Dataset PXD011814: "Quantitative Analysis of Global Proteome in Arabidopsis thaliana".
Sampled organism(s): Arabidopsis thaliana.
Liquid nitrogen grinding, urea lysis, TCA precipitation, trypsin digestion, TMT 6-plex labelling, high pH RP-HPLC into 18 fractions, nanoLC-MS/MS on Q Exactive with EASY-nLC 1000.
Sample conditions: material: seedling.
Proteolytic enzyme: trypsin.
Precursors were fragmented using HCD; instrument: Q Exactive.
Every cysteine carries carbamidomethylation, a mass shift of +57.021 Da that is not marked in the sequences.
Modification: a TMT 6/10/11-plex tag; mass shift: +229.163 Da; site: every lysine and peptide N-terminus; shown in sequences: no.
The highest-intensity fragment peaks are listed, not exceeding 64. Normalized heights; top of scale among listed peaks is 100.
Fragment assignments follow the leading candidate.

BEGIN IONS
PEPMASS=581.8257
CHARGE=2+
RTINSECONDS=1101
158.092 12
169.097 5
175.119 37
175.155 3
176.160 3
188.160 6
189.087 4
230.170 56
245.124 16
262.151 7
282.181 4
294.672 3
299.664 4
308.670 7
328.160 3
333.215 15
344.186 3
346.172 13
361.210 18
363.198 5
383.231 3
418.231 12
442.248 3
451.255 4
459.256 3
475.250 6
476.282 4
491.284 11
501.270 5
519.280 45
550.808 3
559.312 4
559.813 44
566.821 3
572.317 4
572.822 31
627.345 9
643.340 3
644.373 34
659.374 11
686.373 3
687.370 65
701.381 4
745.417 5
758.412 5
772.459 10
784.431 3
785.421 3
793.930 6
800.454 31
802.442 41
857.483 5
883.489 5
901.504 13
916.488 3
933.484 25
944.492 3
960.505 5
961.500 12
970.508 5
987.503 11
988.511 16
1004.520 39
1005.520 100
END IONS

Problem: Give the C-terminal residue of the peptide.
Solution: That is arginine (R).

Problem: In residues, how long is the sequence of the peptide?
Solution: The peptide is 9 residues long.

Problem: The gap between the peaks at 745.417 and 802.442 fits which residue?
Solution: Delta = 57.025; match: glycine (G) (residue mass 57.021).

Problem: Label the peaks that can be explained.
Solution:
* 158.09 = y1-NH3
* 169.10 = internal-PA
* 175.12 = y1
* 189.09 = internal-TS
* 230.17 = whole tag
* 245.12 = y2-NH3
* 262.15 = y2
* 282.18 = internal-PAL
* 333.22 = a1
* 346.17 = y3-NH3
* 361.21 = b1
* 363.20 = y3
* 383.23 = internal-TPAL
* 418.23 = b2
* 459.26 = y4-NH3
* 476.28 = y4
* 491.28 = a3
* 501.27 = b3-H2O
* 519.28 = b3
* 572.82 = p-H2O 2+
* 627.35 = y6-NH3
* 644.37 = y6
* 659.37 = a5
* 687.37 = b5
* 745.42 = y7
* 772.46 = a6
* 784.43 = y8-H2O
* 785.42 = y8-NH3
* 800.45 = b6
* 802.44 = y8
* 883.49 = b7-H2O
* 901.50 = b7

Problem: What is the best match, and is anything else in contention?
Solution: MGTPALTSR
Certainty: confident